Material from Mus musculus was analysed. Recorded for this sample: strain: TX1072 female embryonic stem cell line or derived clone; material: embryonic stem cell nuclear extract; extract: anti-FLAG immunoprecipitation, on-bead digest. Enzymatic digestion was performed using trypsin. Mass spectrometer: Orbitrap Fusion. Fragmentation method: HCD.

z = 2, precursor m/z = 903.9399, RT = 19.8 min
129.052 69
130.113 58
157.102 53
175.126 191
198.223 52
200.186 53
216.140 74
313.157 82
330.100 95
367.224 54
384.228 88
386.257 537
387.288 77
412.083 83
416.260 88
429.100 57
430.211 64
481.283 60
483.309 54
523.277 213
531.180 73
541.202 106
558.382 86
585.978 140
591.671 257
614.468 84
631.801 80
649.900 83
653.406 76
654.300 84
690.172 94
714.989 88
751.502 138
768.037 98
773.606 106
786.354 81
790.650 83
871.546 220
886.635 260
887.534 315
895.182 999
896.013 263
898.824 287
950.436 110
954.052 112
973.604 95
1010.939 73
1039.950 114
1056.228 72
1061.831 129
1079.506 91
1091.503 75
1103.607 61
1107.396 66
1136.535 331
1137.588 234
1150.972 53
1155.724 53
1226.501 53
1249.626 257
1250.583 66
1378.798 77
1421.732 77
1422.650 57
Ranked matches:
1. QSNVELGEAQEVHPGGR (confidence 0.90)
PTMs: none
Molecular formula: C74H119N25O28
Monoisotopic mass: 1805.8656 Da
Precursor error: -0.2 ppm
Share of listed intensity explained: 12%
Backbone bonds with an ion: 4 of 16
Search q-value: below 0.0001
Order not fixed by the main ion series: Q1-E5, E8-V12, H13-R17
Explained peaks: 523.277 [y5], 1079.506 [y10], 1136.535 [y11], 1249.626 [y12], 654.300 [b6-NH3]